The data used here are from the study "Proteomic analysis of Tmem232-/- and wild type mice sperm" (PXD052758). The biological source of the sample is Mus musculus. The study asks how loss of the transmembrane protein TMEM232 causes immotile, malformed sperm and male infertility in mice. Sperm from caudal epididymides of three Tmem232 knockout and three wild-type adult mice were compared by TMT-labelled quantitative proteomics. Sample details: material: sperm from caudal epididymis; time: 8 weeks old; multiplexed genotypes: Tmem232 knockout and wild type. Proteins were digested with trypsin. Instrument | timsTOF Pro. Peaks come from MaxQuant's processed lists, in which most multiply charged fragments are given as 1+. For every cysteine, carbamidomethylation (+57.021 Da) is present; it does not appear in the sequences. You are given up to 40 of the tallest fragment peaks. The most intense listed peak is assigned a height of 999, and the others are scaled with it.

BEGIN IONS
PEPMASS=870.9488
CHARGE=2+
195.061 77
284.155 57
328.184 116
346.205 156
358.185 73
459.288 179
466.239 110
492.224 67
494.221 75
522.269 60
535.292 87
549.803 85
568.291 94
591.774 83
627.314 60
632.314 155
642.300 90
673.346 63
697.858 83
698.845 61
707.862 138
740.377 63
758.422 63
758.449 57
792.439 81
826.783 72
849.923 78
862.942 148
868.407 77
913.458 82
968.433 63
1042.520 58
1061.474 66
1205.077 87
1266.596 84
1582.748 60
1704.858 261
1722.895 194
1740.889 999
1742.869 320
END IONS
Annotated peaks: 459.288 y(4), 346.205 y(3), 466.239 b(5), 697.858 y(12)-H2O²⁺, 868.407 b(9), 492.224 b(10)²⁺, 758.449 y(6)
Possible peptides:
* GTAVHTTAEDLWIQAK, probability 90%
PTMs: none; Monoisotopic mass: 1739.8842 Da; Organism: Mus musculus; Observed mass: 1739.883 Da; Order not shown by the fragments: G1-H5, T6-E9, L11-W12, Q14-K16